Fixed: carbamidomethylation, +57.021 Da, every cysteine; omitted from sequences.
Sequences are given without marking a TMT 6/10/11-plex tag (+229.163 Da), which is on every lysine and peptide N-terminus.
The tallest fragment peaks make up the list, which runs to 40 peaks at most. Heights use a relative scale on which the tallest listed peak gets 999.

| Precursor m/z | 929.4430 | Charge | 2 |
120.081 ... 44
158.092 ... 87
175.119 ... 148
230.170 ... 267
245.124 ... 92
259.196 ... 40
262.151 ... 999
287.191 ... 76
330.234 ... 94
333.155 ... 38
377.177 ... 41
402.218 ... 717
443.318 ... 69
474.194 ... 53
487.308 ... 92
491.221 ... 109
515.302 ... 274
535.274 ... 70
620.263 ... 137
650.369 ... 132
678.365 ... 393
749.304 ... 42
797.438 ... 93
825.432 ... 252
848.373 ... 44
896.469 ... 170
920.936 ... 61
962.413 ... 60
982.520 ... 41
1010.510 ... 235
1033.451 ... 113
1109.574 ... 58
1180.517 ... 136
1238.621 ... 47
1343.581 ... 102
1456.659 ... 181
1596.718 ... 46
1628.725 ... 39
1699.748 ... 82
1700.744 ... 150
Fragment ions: 120.081 [imm F]; 158.092 [y1-17]; 175.119 [y1]; 230.170 [cleaved tag]; 245.124 [y2-17]; 259.196 [a1]; 262.151 [y2]; 287.191 [b1]; 333.155 [internal FAN]; 377.177 [y3]; 402.218 [b2]; 474.194 [y4-17]; 487.308 [a3]; 491.221 [y4]; 515.302 [b3]; 620.263 [y5]; 650.369 [a4]; 678.365 [b4]; 749.304 [y6]; 797.438 [a5]; 825.432 [b5]; 848.373 [y7]; 896.469 [b6]; 920.936 [precursor-17(2+)]; 962.413 [y8]; 982.520 [a7]; 1010.510 [b7]; 1033.451 [y9]; 1109.574 [b8]; 1180.517 [y10]; 1238.621 [b9]; 1343.581 [y11]; 1456.659 [y12]
Rank 1: GDLYFANVEENDSR (0.99)
Chemical formula: C77[13C]4H121N20[15N]O29; Intensity explained: 91%; Cleavages seen: 13 of 13; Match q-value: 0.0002; Protein match: Neural cell adhesion molecule L1-like protein (Chl1, P70232)

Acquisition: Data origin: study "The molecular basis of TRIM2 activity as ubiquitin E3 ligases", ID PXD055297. Species in the dataset: Homo sapiens and Mus musculus. Recorded for this sample: method: TMT isobaric labelling, high pH reversed-phase fractionation, nanoLC-MS/MS DDA; fraction: fraction 7. The peptides come from proteins digested with trypsin. Fragmentation type: HCD.